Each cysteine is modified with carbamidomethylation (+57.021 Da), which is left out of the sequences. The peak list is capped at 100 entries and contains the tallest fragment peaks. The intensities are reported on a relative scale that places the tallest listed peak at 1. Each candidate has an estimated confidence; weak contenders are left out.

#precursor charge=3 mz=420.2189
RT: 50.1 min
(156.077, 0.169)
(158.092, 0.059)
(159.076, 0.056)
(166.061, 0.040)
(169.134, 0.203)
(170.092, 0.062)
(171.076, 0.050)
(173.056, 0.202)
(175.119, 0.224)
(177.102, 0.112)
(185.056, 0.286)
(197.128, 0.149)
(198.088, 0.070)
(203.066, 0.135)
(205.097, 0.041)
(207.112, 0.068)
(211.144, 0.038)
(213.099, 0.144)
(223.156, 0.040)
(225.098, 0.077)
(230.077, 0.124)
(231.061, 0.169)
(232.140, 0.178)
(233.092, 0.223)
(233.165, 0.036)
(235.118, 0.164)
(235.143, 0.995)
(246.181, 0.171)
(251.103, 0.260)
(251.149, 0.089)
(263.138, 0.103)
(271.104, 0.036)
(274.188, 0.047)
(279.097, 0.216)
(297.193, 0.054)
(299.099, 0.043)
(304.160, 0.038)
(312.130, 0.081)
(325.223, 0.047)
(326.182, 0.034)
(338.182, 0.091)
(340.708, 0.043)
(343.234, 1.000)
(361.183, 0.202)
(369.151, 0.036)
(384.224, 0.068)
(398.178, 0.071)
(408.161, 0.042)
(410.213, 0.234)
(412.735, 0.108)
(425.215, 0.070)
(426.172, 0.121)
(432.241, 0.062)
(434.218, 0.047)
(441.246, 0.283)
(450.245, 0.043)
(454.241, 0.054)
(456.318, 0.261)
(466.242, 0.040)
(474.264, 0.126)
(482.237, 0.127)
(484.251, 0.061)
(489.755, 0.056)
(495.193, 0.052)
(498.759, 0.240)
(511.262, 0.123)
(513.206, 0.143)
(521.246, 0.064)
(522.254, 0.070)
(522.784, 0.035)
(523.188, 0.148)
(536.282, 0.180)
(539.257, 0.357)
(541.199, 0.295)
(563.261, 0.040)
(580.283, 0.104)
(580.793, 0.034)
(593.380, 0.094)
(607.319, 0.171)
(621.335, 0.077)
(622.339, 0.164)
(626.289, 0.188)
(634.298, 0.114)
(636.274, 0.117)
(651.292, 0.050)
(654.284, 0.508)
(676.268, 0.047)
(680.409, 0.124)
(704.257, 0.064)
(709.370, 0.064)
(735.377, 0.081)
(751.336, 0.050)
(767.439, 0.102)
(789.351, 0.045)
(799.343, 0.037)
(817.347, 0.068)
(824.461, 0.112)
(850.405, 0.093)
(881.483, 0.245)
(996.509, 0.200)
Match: VYDGGSSHLPVK
Assignment confidence: high
PTMs: none; Share of listed intensity explained: 36%; Bond coverage: 9 of 11; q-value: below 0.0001; Source protein: Protein translocase subunit SecY (secY, Q5LW37); Protein's organism: Ruegeria pomeroyi; Neutral mass: 1257.635 Da; Residues the ladder does not order: V1-Y2, V11-K12
What each peak is: 230.077 [internal DGG] | 235.143 [a2] | 246.181 [y2] | 263.138 [b2] | 297.193 [y5++] | 312.130 [internal SSH] | 325.223 [y3-H2O] | 338.182 [internal SHL] | 340.708 [y6++] | 343.234 [y3] | 369.151 [internal GSSH] | 384.224 [y7++] | 412.735 [y8++] | 425.215 [internal SSHL] | 432.241 [y9-H2O++] | 441.246 [y9++] | 456.318 [y4] | 489.755 [y10-H2O++] | 498.759 [y10++] | 593.380 [y5] | 680.409 [y6] | 767.439 [y7] | 824.461 [y8] | 881.483 [y9] | 996.509 [y10]

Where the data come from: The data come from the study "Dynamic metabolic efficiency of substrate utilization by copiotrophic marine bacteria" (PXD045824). Organisms in this study: Alteromonas macleodii and Ruegeria pomeroyi DSS-3. Conditions of this sample: strain: DSS-3; material: cells; medium: acetate. Peptides were produced with trypsin as the protease. Spectra from Orbitrap Fusion.